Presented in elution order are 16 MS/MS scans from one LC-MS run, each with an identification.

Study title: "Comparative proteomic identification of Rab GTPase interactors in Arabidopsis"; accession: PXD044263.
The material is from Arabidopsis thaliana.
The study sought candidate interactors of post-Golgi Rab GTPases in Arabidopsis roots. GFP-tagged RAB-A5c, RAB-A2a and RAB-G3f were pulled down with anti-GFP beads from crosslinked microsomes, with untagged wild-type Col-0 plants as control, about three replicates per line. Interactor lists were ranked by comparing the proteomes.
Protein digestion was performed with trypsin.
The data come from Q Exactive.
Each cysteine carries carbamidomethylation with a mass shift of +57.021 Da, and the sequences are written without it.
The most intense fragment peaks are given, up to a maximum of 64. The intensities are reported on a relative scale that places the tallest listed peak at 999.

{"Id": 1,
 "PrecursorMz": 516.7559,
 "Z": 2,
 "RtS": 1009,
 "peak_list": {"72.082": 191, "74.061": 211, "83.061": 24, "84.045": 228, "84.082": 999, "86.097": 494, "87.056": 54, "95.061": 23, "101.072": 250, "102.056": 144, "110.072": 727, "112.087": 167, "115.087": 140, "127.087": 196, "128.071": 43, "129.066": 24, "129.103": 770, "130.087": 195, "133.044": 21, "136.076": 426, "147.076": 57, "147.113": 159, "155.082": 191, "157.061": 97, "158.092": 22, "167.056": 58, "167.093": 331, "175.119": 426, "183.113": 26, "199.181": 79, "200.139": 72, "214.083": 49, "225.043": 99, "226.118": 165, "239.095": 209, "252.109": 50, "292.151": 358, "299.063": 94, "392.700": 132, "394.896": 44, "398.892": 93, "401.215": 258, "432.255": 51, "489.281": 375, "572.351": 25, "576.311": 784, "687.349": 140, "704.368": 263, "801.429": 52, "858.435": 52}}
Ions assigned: 576.31 y(6)+, 175.12 y(1)+, 489.28 y(5)+, 704.37 y(7)+, 401.22 y(8)++, 101.07 imm. Q, 84.05 imm. Q-NH3, 74.06 imm. T, 72.08 imm. V, 112.09 imm. R-NH3, 687.35 y(7)-NH3+, 392.70 y(8)-NH3++, 157.06 b(2)-H2O+, 147.08 a(2)+, 801.43 y(8)+, 858.44 y(9)+, 432.26 y(4)+, 214.08 b(3)-H2O+, 158.09 y(1)-NH3+
Peptide call: SSGPQSGGVTR
Confidence: 99%
Next best: n/a

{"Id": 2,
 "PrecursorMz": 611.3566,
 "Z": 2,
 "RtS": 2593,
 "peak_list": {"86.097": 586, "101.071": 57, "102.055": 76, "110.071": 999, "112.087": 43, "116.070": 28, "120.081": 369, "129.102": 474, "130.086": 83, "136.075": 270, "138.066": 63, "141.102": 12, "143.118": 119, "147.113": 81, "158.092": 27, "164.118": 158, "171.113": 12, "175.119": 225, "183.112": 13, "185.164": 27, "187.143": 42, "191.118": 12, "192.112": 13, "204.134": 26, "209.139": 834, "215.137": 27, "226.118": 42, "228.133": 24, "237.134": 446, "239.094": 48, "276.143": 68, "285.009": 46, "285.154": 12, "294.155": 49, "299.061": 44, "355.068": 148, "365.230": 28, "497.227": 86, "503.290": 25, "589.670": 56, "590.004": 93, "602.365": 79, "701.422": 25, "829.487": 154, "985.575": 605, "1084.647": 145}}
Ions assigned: 110.07 imm. H, 209.14 a(2)+, 985.58 y(11)+, 86.10 imm. L/I, 237.13 b(2)+, 175.12 y(1)+, 829.49 y(9)+, 1084.65 y(12)+, 143.12 int. AV-CO, 602.37 y(6)+, 276.14 b(3)-H2O+, 294.16 b(3)+, 112.09 imm. R-NH3, 158.09 y(1)-NH3+, 701.42 y(7)+, 503.29 y(5)+, 228.13 int. VGA, 285.15 int. GVGA, 171.11 int. AV
Peptide call: HVGVGAVVGAISR
Confidence: 99%
Next best: n/a

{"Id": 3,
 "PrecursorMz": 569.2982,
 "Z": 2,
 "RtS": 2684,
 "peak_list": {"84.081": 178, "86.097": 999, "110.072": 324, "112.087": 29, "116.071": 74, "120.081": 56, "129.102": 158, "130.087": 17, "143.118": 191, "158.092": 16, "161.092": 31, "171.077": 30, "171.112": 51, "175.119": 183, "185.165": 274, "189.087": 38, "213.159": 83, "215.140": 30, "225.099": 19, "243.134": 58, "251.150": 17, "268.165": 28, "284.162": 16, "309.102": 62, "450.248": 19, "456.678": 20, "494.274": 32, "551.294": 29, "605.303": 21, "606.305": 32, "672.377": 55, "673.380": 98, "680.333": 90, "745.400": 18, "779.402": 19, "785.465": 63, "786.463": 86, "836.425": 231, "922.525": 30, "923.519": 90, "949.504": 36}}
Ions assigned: 86.10 imm. L/I, 836.43 y(7)+, 143.12 int. IG-CO, 175.12 y(1)+, 680.33 y(5)+, 120.08 imm. F, 171.11 int. IG, 189.09 b(2)+, 949.50 y(8)+, 161.09 a(2)+, 215.14 int. TI, 171.08 b(2)-H2O+, 551.29 y(4)+, 112.09 imm. R-NH3, 779.40 y(6)+, 284.16 b(3)-H2O+, 158.09 y(1)-NH3+
Peptide call: STIGVEFQTR
Confidence: 99%
Next best: n/a

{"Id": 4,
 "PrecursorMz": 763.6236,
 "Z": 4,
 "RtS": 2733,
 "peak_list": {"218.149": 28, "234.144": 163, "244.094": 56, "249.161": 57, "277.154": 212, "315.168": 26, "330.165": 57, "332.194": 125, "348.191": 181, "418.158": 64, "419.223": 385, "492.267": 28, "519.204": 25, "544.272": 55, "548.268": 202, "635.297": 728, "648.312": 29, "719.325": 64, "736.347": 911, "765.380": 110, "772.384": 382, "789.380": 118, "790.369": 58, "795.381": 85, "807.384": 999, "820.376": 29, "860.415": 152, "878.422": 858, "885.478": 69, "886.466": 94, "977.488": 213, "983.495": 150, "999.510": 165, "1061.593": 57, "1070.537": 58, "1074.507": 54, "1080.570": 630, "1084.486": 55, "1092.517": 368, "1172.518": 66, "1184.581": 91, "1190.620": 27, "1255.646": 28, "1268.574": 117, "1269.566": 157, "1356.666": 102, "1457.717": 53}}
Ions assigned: 807.38 y(8)+, 736.35 y(7)+, 878.42 y(9)+, 635.30 y(6)+, 419.22 y(4)+, 1092.52 y(11)+, 977.49 y(10)+, 548.27 y(5)+, 860.42 y(9)-H2O+, 332.19 y(3)+, 789.38 y(8)-H2O+, 1172.52 b(12)-H2O+, 719.33 b(7)+, 418.16 int. SSDQ, 790.37 y(8)-NH3+, 330.17 int. TID, 244.09 int. DQ, 1074.51 y(11)-H2O+, 820.38 b(8)+, 218.15 y(2)+, 315.17 y(3)-NH3+
Peptide call: SISSDQTTANANIKEGQTIDVAATSESNAK
Confidence: 90%
Next best: n/a

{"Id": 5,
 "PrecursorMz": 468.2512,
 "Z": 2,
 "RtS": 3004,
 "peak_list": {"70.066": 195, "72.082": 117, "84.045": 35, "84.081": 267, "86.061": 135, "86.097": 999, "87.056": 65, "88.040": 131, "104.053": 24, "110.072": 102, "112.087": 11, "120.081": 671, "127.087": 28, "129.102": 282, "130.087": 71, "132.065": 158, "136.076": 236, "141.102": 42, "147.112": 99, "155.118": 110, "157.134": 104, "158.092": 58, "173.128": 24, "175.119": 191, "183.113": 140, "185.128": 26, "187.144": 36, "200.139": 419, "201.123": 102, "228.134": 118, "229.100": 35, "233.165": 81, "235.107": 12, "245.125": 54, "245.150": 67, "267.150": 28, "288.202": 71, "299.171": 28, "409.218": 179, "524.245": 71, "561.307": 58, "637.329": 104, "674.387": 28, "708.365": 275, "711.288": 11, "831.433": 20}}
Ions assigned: 86.10 imm. L/I, 120.08 imm. F, 200.14 a(2)+, 708.37 y(6)+, 175.12 y(1)+, 409.22 y(3)+, 88.04 imm. D, 228.13 b(2)+, 157.13 int. LA-CO, 637.33 y(5)+, 524.25 y(4)+, 87.06 a(1)+, 158.09 y(1)-NH3+, 245.13 y(2)-NH3+, 299.17 b(3)+, 185.13 int. LA, 235.11 int. FS, 112.09 imm. R-NH3
Peptide call: NLALDFSR
Confidence: 99%
Next best: n/a

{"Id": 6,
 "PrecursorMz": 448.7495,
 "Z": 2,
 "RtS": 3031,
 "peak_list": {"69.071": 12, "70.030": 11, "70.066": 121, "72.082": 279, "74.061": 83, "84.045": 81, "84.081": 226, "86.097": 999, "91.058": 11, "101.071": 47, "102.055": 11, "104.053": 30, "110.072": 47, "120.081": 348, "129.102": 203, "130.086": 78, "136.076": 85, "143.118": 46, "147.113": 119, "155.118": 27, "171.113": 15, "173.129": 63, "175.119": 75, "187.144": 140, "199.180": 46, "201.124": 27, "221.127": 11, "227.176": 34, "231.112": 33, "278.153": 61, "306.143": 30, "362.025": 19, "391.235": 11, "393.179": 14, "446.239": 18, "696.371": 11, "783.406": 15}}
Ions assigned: 86.10 imm. L/I, 120.08 imm. F, 84.08 imm. K-NH3, 129.10 y(1)-H2O+, 147.11 y(1)+, 74.06 imm. T, 130.09 y(1)-NH3+, 173.13 a(2)+, 278.15 y(2)+, 143.12 int. GL-CO, 306.14 int. TFG, 104.05 imm. M, 201.12 b(2)+, 783.41 y(7)+, 171.11 int. GL, 393.18 int. STFG, 391.24 y(3)+, 696.37 y(6)+
Peptide call: LSTFGLMK
Confidence: 99%
Next best: n/a

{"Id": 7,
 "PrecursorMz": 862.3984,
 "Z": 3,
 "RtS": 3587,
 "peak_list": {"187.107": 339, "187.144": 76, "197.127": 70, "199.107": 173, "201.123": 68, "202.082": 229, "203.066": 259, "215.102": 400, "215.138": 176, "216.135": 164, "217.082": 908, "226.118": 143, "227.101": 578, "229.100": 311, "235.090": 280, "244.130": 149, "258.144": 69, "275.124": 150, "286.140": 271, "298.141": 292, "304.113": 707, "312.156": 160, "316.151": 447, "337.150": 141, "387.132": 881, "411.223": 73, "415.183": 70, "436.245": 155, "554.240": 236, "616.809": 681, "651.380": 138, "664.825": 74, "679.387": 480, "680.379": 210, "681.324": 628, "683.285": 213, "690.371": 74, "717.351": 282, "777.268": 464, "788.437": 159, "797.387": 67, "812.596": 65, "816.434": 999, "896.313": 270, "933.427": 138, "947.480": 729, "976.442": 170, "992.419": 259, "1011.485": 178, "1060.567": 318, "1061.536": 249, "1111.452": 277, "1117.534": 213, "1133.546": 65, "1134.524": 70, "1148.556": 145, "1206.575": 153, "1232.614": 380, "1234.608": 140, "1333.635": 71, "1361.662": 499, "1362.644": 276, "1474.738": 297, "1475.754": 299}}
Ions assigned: 816.43 b(7)+, 217.08 y(2)-H2O+, 387.13 int. PEC, 947.48 b(8)+, 304.11 y(3)-H2O+, 616.81 b(11)++, 681.32 b(12)++, 227.10 int. PE, 1361.66 b(12)+, 679.39 b(6)+, 316.15 b(3)+, 215.10 b(2)+, 1232.61 b(11)+, 187.11 a(2)+, 1060.57 b(9)+, 1474.74 b(13)+, 298.14 b(3)-H2O+, 235.09 y(2)+, 1111.45 y(10)+, 286.14 int. LGD, 896.31 y(8)+, 203.07 int. SD, 215.14 int. TL, 199.11 int. PE-CO, 216.14 int. SK, 788.44 a(7)+, 275.12 int. HH, 651.38 a(6)+, 187.14 int. TL-CO, 411.22 b(4)-H2O+, 415.18 int. LGDE, 197.13 int. TL-H2O, 201.12 int. LS
Peptide call: VDTLLHHMLGDELSKPECSTSDT
Confidence: 99%
Next best: n/a

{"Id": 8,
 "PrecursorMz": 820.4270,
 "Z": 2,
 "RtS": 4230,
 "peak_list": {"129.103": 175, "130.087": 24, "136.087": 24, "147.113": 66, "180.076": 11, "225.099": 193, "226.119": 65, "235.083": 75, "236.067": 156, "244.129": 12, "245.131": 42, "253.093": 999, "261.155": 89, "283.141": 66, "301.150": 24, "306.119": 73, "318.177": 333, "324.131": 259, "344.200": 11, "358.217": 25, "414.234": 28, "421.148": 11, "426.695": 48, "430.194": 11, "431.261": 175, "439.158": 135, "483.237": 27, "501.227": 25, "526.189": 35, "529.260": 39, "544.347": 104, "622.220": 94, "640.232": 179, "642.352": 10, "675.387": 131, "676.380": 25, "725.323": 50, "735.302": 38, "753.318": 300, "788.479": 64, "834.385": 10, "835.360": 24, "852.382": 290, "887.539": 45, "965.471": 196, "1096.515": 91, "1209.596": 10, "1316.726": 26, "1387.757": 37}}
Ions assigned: 253.09 b(2)+, 318.18 y(3)+, 753.32 b(7)+, 852.38 b(8)+, 324.13 b(3)+, 965.47 b(9)+, 225.10 a(2)+, 640.23 b(6)+, 129.10 y(1)-H2O+, 431.26 y(4)+, 439.16 b(4)+, 675.39 y(6)+, 544.35 y(5)+, 622.22 b(6)-H2O+, 1096.52 b(10)+, 261.16 y(2)+, 235.08 b(2)-H2O+, 306.12 b(3)-H2O+, 147.11 y(1)+, 725.32 a(7)+, 426.70 b(8)++, 887.54 y(8)+, 245.13 int. IM, 735.30 b(7)-H2O+, 1387.76 y(13)+, 526.19 b(5)+, 414.23 y(4)-NH3+, 483.24 b(9)++, 1316.73 y(12)+, 358.22 int. IML, 301.15 y(3)-NH3+, 835.36 b(8)-NH3+, 130.09 y(1)-NH3+, 244.13 y(2)-NH3+, 344.20 int. VIM, 421.15 b(4)-H2O+, 430.19 int. DSNI, 1209.60 b(11)+
Peptide call: DHADSNIVIMLIGNK
Confidence: 99%
Next best: n/a

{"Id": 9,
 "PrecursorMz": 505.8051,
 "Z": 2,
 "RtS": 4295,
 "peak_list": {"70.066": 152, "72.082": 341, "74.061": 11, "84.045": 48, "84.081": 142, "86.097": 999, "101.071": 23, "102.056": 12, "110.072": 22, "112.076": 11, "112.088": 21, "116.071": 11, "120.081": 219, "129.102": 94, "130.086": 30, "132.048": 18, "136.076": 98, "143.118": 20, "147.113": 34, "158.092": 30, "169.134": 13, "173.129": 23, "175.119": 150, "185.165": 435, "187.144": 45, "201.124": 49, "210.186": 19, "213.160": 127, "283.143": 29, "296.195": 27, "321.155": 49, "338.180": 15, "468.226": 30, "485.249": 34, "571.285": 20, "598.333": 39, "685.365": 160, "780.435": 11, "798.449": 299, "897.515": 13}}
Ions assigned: 86.10 imm. L/I, 185.17 a(2)+, 72.08 imm. V, 798.45 y(6)+, 120.08 imm. F, 685.37 y(5)+, 175.12 y(1)+, 213.16 b(2)+, 136.08 imm. Y, 321.16 y(2)-NH3+, 201.12 int. LS, 598.33 y(4)+, 485.25 y(3)+, 158.09 y(1)-NH3+, 468.23 y(3)-NH3+, 173.13 int. LS-CO, 112.09 imm. R-NH3, 338.18 y(2)+, 897.52 y(7)+, 780.44 y(6)-H2O+
Peptide call: LVLSLFYR
Confidence: 99%
Next best: n/a

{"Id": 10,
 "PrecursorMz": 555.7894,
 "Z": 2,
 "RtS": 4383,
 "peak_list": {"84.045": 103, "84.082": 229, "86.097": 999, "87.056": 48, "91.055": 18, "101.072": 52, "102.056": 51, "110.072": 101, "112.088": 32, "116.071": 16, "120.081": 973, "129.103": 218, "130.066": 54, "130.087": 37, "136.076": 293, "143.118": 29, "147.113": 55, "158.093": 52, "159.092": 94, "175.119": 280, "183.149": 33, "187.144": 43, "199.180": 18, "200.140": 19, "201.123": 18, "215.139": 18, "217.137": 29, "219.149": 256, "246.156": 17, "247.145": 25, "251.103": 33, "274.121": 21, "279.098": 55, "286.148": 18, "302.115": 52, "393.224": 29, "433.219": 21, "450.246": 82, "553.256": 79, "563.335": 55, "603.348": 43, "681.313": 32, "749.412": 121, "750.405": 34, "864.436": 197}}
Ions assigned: 86.10 imm. L/I, 120.08 imm. F, 175.12 y(1)+, 219.15 a(2)+, 864.44 y(6)+, 749.41 y(5)+, 84.05 imm. Q-NH3, 159.09 imm. W, 450.25 y(3)+, 563.34 y(4)+, 158.09 y(1)-NH3+, 101.07 imm. Q, 302.12 int. DW, 112.09 imm. R-NH3, 247.15 b(2)+, 433.22 y(3)-NH3+, 274.12 int. DW-CO, 286.15 y(2)-NH3+
Peptide call: FVDWLFQR
Confidence: 99%
Next best: n/a

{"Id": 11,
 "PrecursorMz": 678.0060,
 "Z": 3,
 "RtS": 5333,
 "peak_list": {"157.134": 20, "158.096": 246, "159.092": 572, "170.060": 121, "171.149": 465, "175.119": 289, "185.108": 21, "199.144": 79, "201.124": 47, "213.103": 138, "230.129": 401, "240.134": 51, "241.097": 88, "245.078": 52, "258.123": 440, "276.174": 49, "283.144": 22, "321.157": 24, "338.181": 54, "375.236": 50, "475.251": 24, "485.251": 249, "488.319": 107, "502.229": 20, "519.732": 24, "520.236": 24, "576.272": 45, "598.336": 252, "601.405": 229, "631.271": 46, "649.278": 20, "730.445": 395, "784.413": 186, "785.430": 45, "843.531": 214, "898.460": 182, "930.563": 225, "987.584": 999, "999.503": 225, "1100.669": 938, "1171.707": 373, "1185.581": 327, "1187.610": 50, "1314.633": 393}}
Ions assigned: 159.09 imm. W, 171.15 a(2)+, 1314.63 y(9)+, 1185.58 y(8)+, 175.12 y(1)+, 598.34 y(4)+, 485.25 y(3)+, 999.50 y(7)+, 784.41 y(5)+, 898.46 y(6)+, 199.14 b(2)+, 338.18 y(2)+, 520.24 int. EDFK, 321.16 y(2)-NH3+
Peptide call: VVEDFKEWTNWLFYR
Confidence: 99%
Next best: n/a

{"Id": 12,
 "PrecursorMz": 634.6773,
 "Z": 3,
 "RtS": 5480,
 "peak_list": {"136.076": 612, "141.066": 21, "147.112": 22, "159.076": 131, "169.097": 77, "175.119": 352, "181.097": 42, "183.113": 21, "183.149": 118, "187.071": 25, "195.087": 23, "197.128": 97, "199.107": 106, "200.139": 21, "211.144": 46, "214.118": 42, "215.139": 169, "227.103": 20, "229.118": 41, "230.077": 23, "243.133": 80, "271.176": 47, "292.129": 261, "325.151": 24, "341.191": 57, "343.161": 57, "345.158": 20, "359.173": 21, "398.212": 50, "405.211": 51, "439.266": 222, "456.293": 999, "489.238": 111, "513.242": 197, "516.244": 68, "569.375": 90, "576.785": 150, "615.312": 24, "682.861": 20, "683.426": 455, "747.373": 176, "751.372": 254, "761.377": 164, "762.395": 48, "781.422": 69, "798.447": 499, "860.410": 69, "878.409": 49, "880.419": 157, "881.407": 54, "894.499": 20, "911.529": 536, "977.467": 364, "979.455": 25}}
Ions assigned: 456.29 y(4)+, 136.08 imm. Y, 911.53 y(8)+, 798.45 y(7)+, 683.43 y(6)+, 175.12 y(1)+, 292.13 int. YQ, 439.27 y(4)-NH3+, 747.37 b(6)+, 215.14 a(2)+, 183.15 int. LP-CO, 569.38 y(5)+, 243.13 b(2)+, 169.10 int. PA, 781.42 y(7)-NH3+, 860.41 b(7)-H2O+, 516.24 b(4)-H2O+, 343.16 int. LDN, 405.21 int. LYQ, 878.41 b(7)+, 271.18 y(2)-NH3+, 211.14 int. LP, 214.12 int. VN, 229.12 int. LD, 615.31 b(5)-H2O+, 230.08 int. DN, 359.17 int. NMI, 894.50 y(8)-NH3+, 345.16 int. VNM
Peptide call: ELYQVNMILDNLPALR
Confidence: 99%
Next best: n/a

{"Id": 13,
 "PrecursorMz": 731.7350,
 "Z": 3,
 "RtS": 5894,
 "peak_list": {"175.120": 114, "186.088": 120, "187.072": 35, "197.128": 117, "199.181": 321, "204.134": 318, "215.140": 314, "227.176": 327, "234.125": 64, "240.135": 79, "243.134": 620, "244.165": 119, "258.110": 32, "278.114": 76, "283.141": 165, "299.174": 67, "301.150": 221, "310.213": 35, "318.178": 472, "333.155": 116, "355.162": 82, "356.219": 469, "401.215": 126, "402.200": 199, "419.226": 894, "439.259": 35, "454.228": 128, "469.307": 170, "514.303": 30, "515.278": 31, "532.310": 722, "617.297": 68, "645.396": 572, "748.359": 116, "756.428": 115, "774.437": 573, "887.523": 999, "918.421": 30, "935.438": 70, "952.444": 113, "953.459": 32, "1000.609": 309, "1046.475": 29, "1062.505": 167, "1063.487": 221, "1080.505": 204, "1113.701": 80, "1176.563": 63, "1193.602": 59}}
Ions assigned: 887.52 y(8)+, 419.23 y(4)+, 532.31 y(5)+, 243.13 int. LE, 774.44 y(7)+, 645.40 y(6)+, 318.18 y(3)+, 356.22 int. ILE, 227.18 int. LI, 199.18 int. LI-CO, 204.13 y(2)+, 215.14 int. LT, 1000.61 y(9)+, 1063.49 b(9)-NH3+, 301.15 y(3)-NH3+, 1080.51 b(9)+, 402.20 y(4)-NH3+, 1062.51 b(9)-H2O+, 454.23 b(4)-NH3+, 401.22 y(4)-H2O+, 186.09 int. GQ, 197.13 int. LT-H2O, 333.16 int. FGQ, 748.36 b(6)+, 756.43 y(7)-H2O+, 952.44 b(8)+, 355.16 b(3)-NH3+, 1113.70 y(10)+, 240.14 b(2)-NH3+, 278.11 int. YN, 935.44 b(8)-NH3+, 617.30 b(5)-NH3+, 299.17 int. GQL, 1176.56 b(10)-NH3+, 1193.60 b(10)+, 515.28 y(5)-NH3+, 514.30 y(5)-H2O+
Peptide call: QKDVYNFGQLILEILTNGK
Confidence: 99%
Next best: n/a

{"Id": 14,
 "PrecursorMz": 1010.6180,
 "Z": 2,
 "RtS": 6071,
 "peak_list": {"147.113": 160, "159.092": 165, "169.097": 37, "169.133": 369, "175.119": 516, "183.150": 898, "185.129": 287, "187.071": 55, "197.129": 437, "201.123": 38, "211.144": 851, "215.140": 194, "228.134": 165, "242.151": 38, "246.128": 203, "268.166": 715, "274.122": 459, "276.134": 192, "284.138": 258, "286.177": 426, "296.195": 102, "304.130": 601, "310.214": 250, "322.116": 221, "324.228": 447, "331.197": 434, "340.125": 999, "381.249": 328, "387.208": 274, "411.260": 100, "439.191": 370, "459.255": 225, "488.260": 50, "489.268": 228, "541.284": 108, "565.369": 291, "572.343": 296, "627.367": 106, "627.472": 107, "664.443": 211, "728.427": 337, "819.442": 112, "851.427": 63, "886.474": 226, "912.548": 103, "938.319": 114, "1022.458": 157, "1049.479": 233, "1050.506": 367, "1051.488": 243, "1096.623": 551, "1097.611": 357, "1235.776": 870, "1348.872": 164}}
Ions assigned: 1235.78 y(13)+, 268.17 b(3)-H2O+, 324.23 int. ILP, 331.20 y(3)+, 286.18 b(3)+, 728.43 y(8)+, 381.25 b(4)-H2O+, 572.34 y(6)+, 565.37 int. PLLLAG, 185.13 b(2)+, 387.21 int. LCI, 459.26 y(5)+, 228.13 int. AGV, 1348.87 y(14)+, 147.11 y(1)+, 541.28 b(5)-H2O+, 912.55 y(10)+, 242.15 int. LAG
Peptide call: LATLCILPLLLAGVLGAPSK
Confidence: 99%
Next best: n/a

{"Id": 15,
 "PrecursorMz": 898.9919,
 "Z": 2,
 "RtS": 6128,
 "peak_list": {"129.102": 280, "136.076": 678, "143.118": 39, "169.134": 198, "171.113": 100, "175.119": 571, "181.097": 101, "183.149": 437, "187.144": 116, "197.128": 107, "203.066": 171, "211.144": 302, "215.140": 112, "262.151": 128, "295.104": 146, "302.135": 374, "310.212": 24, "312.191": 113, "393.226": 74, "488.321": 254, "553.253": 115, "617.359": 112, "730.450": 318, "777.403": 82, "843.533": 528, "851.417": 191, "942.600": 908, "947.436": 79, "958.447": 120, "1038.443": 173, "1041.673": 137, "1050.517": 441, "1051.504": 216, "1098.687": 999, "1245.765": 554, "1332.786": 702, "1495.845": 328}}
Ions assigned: 1098.69 y(10)+, 942.60 y(8)+, 1332.79 y(12)+, 136.08 imm. Y, 175.12 y(1)+, 1245.77 y(11)+, 843.53 y(7)+, 302.14 b(3)+, 1495.85 y(13)+, 730.45 y(6)+, 488.32 y(4)+, 203.07 b(2)+, 1041.67 y(9)+, 262.15 y(2)+, 617.36 y(5)+
Peptide call: SDVYSFGVVLLELLSR
Confidence: 99%
Next best: n/a

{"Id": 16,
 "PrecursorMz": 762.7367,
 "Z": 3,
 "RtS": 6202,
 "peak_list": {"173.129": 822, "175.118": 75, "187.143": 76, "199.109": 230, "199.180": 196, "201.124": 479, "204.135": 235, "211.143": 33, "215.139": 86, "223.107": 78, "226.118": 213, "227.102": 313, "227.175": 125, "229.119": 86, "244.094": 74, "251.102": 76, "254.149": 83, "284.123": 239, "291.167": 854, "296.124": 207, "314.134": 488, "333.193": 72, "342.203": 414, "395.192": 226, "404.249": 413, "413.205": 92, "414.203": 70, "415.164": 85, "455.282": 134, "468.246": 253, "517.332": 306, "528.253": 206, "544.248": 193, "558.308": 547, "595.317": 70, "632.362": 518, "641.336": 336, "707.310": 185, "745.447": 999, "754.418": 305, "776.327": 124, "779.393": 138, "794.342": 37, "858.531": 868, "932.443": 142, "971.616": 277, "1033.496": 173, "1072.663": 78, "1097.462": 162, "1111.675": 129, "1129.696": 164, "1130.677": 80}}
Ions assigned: 745.45 y(7)+, 858.53 y(8)+, 291.17 y(3)+, 173.13 a(2)+, 632.36 y(6)+, 314.13 int. PES, 201.12 b(2)+, 342.20 int. LLD, 404.25 y(4)+, 227.10 int. PE, 517.33 y(5)+, 971.62 y(9)+, 204.14 y(2)+, 199.11 int. TP, 296.12 int. PES-H2O, 199.18 int. LL-CO, 544.25 int. PESVM, 707.31 int. PESVMY, 1111.68 y(11)-H2O+, 227.18 int. LL, 413.21 int. PESV, 215.14 int. TL, 229.12 int. LD, 223.11 int. YS-CO, 1072.66 y(10)+, 251.10 int. YS, 187.14 int. TL-CO
Peptide call: VTPESVMYSYGTLLLDLLSGK
Confidence: 99%
Next best: n/a